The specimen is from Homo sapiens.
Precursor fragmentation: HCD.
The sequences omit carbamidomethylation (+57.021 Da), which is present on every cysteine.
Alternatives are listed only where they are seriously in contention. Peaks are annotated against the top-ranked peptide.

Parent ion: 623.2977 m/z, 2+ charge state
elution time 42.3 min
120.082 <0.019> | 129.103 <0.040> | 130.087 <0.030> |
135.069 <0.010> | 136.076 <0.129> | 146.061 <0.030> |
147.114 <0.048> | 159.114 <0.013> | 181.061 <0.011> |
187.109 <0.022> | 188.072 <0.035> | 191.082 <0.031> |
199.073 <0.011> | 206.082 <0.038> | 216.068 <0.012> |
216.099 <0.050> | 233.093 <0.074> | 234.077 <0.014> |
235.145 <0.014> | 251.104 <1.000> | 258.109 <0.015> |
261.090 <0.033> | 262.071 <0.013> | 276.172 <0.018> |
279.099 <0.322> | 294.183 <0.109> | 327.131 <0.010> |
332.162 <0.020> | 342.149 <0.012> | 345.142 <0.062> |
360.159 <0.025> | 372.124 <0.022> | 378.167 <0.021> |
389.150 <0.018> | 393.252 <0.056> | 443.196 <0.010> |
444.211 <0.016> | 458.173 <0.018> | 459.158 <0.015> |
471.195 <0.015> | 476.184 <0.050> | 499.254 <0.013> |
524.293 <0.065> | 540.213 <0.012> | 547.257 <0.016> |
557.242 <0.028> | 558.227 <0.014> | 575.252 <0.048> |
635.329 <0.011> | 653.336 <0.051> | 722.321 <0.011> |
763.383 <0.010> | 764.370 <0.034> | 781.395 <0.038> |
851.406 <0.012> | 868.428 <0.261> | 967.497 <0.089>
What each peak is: 120.082 (imm. F); 129.103 (y1-H2O); 130.087 (y1-NH3); 136.076 (imm. Y); 147.114 (y1); 159.114 (internal VS-CO); 187.109 (internal VS); 216.099 (internal SQ); 251.104 (a2); 258.109 (internal QE); 261.090 (b2-H2O); 276.172 (y2-H2O); 279.099 (b2); 294.183 (y2); 327.131 (internal SQE-H2O); 345.142 (internal SQE); 360.159 (b3-H2O); 378.167 (b3); 389.150 (internal QEM); 393.252 (y3); 444.211 (internal VSQE); 476.184 (internal SQEM); 524.293 (y4); 575.252 (b5-H2O); 635.329 (y5-H2O); 653.336 (y5); 763.383 (y6-H2O); 764.370 (y6-NH3); 781.395 (y6); 851.406 (y7-NH3); 868.428 (y7); 967.497 (y8)
Candidate: DYVSQEMVFK - confident
Formula: C56H84N12O18S | Protein's organism: Homo sapiens | Observed mass: 1244.581 Da